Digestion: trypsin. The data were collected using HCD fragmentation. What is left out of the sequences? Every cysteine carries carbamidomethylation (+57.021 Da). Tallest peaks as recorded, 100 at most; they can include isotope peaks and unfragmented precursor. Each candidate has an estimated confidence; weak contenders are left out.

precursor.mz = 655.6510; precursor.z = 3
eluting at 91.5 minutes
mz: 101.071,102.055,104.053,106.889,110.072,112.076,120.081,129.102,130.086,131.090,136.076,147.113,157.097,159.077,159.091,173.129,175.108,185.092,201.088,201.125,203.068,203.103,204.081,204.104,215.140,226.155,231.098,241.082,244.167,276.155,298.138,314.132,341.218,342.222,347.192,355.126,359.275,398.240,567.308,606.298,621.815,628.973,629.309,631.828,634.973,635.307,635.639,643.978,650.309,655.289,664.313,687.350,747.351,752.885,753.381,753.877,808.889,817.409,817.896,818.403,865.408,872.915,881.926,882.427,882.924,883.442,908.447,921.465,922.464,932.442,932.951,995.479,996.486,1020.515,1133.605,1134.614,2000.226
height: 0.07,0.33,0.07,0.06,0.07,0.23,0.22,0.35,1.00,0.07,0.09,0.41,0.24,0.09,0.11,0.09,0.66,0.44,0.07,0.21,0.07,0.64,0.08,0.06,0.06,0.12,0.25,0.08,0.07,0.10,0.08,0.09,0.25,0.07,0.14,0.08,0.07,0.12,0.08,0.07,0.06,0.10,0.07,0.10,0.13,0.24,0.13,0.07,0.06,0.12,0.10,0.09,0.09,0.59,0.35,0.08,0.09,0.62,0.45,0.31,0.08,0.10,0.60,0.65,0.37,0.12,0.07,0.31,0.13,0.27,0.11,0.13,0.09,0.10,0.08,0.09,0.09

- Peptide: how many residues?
  It has 16 residues.

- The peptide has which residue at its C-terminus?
  It is lysine (K).

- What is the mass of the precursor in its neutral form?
  The neutral mass is 1963.931 Da, from (m/z − 1.00728) × 3.

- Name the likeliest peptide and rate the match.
  TTEENQELVTRWMAEK [confident, 99%]

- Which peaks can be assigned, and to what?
  130.086 (y1-17) | 175.108 (a2) | 882.427 (y14^2 M+1) | 203.103 (b2) | 817.409 (y13^2) | 881.926 (y14^2) | 752.885 (y12^2) | 185.092 (b2-18) | 147.113 (y1) | 882.924 (y14^2 M+2) | 753.381 (y12^2 M+1) | 129.102 (y1-18) | 102.055 (Imm-E) | 921.465 (y7) | 932.442 (y15^2) | 231.098 (internal-TE) | 201.125 (internal-VT) | 347.192 (y3) | 922.464 (y7 M+1) | 159.091 (Imm-W) | 932.951 (y15^2 M+1) | 872.915 (y14-18^2) | 664.313 (y5) | 631.828 (y10^2) | 1020.515 (y8) | 276.155 (y2) | 687.350 (y11-17^2) | 314.132 (b3-18) | 808.889 (y13-17^2) | 1134.614 (y9 M+1) | 173.129 (internal-VT-28) | 1133.605 (y9) | 567.308 (y9^2) | 753.877 (y12^2 M+2) | 101.071 (Imm-Q) | 104.053 (Imm-M) | 131.090 (y1-17 M+1) | 201.088 (internal-AE) | 204.104 (b2 M+1)

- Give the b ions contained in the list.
  b2.

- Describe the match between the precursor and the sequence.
  Computed m/z 655.6509, giving +0.1 ppm error.

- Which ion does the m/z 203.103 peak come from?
  The peak at m/z 203.103 is the ion b2, which here means the first 2 residues (TT), charge 1+.

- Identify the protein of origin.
  Autophagy-related protein 16-1 (ATG16L1, Q676U5), residues 183 to 198.